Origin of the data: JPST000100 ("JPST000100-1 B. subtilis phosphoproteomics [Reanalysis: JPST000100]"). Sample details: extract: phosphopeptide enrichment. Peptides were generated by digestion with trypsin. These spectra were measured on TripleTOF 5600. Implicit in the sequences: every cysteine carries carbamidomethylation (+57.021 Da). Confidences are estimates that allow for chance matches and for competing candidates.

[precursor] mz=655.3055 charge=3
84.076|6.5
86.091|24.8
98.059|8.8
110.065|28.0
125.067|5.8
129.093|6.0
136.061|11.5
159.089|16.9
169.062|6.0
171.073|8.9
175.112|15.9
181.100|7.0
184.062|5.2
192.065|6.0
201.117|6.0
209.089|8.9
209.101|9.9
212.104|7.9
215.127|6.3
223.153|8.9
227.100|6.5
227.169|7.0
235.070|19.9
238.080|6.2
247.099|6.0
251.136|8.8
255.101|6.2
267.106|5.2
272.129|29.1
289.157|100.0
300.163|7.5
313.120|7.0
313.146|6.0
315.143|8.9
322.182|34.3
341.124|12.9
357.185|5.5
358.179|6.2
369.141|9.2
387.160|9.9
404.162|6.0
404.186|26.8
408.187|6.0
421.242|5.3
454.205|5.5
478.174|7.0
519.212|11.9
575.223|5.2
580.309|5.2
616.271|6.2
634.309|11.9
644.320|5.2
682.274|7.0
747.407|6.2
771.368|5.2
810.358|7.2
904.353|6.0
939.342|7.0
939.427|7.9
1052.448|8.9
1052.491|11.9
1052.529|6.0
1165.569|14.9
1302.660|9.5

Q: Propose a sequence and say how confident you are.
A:
1. M[+15.9949]SGWLAHILEQYDN[+0.9840]NR | probable

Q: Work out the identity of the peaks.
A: 289.157: y2+; 404.186: y3+; 519.212: y4+; 682.274: y5+; 1052.448: y8+; 1165.569: y9+; 235.070: b2+; 478.174: b4+; 272.129: y2-NH3+; 387.160: y3-NH3+; 322.182: LAH internal; 159.089: imm. W

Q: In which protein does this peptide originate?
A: Citrate synthase 2 (citZ, P39120), residues 334 to 349.

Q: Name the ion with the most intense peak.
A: Ion: y2+. m/z: 289.157. Corresponds to the last 2 residues (NR), charge 1+.

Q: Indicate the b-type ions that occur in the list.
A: b2 and b4.

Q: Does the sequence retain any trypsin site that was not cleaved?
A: Count: 0.